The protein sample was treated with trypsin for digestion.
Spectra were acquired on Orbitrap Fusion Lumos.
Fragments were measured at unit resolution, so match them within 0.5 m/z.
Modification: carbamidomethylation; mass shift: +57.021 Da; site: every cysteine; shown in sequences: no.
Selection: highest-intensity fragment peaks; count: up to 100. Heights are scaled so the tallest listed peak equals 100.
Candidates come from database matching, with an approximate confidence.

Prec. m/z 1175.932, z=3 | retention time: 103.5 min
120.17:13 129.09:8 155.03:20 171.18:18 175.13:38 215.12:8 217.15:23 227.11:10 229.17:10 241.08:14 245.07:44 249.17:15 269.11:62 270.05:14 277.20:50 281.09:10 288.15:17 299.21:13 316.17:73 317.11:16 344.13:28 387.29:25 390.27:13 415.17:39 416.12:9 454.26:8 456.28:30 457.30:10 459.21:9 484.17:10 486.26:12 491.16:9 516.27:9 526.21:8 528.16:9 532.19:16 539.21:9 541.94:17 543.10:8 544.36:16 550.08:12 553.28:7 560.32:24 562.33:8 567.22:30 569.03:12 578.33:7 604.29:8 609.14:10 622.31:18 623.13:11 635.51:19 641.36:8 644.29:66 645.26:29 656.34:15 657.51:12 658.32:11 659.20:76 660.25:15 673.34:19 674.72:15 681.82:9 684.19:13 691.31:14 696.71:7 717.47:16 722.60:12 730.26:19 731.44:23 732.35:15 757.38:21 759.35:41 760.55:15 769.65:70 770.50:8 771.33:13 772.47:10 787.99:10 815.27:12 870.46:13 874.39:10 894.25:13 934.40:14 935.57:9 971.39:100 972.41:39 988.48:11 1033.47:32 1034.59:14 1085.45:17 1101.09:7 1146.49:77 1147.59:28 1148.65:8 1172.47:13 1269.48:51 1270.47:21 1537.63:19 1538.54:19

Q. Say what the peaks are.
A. y1 = 175.13, y2 = 288.15, y3 = 387.29, y4 = 516.27, y5 = 644.29, y6 = 759.35, y7 = 874.39, y8 = 971.39, y8²⁺ = 486.26, y9 = 1085.45, y10 = 1172.47, y11 = 1269.48, y11²⁺ = 635.51, y14 = 1537.63, y14²⁺ = 769.65, b2 = 277.20, b3 = 390.27, b4 = 491.16, b5 = 578.33, b6 = 691.31, b8 = 934.40, b9 = 1033.47, b10 = 1146.49, b11²⁺ = 622.31, b13²⁺ = 731.44, b6-H2O = 673.34, y5+i = 645.26, b8+i = 935.57, y8+i = 972.41, b9+i = 1034.59, b10+i = 1147.59, y11+i = 1270.47, y14+i = 1538.54

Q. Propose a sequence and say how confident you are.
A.
* FELTSIKDVLPFAVEDAIPGNPSNPDDQEVIR | 99%